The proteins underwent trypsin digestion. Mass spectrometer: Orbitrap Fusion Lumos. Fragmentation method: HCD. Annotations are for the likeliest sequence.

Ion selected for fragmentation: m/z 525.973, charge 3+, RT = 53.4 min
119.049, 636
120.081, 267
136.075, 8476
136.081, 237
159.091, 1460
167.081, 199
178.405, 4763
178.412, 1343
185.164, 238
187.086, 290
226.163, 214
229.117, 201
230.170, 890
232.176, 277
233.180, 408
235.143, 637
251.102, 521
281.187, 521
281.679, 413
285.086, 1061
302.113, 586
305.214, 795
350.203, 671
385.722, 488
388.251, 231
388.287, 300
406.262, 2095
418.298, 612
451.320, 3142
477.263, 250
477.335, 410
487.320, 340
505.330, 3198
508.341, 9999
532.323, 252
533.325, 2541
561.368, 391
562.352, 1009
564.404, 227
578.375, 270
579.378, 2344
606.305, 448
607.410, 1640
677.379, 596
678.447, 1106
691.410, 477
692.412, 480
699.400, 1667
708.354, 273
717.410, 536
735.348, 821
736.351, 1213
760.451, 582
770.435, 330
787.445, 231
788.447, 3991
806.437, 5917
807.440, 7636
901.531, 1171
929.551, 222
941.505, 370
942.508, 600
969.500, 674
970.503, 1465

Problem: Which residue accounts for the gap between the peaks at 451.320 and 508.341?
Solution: The spacing of 57.021 matches glycine (G), whose residue mass is 57.021.

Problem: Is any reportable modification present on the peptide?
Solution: Yep: a TMTpro tag on the N-terminus and a TMTpro tag on K8.

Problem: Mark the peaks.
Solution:
y2 508.341
imm Y 136.075
b4 806.437
b2 505.330
y1 451.320
b1 406.262
y3 607.410
imm W 159.091
whole tag 305.214
b5 969.500
int(WD) 302.113
b3 691.410
a2 477.335
a5 941.505
b2-H2O 487.320
y1++ 226.163

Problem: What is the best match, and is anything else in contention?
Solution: (tmtpro)-TVWDYVGK(tmtpro)
Conf.: 99%

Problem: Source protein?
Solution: Death-inducer obliterator 1 (DIDO1, Q9BTC0), residues 1101 to 1108.

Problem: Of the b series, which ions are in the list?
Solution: b1, b2, b3, b4 and b5.